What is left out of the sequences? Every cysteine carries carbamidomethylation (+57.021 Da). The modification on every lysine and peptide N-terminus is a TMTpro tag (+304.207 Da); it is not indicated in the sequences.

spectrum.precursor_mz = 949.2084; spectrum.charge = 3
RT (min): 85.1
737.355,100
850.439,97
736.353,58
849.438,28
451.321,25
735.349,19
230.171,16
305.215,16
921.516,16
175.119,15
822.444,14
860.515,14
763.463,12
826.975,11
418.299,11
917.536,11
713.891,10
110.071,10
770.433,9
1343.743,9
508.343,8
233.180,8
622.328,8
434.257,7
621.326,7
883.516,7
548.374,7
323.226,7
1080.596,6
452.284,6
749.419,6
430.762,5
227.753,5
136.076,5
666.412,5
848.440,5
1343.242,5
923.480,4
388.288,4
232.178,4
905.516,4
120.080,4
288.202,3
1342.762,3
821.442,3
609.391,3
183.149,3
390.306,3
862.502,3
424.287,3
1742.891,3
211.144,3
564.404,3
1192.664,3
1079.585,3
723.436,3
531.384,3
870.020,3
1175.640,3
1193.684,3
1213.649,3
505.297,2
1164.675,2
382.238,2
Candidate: FINEDRLPHLLLYGPPGTGK
Match confidence: secure, 99%
Calculated mass: 2844.6147 Da | Mass error: -4.0 ppm | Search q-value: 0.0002 | Protein: Replication factor C subunit 5 (RFC5, P40937) | Location: 47-66 | Observed mass: 2844.603 Da | Residues whose order the peaks leave open: I2-D5, P8-H9
Annotated peaks: 110.071 = H immonium | 120.080 = F immonium | 136.076 = Y immonium | 305.215 = intact tag | 382.238 = y5++ | 424.287 = a1 | 430.762 = y6++ | 451.321 = y1 | 452.284 = b1 | 508.343 = y2 | 609.391 = y3 | 666.412 = y4 | 713.891 = b9++ | 763.463 = y5 | 770.433 = b10++ | 826.975 = b11++ | 860.515 = y6 | 883.516 = b12++ | 917.536 = y7 | 923.480 = b5 | 1079.585 = b6 | 1080.596 = y8 | 1164.675 = a7 | 1175.640 = b7-NH3 | 1192.664 = b7 | 1193.684 = y9

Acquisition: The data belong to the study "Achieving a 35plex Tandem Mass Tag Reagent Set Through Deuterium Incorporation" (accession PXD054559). The biological source of the sample is Homo sapiens. The sample was digested using trypsin. Fragmented by HCD.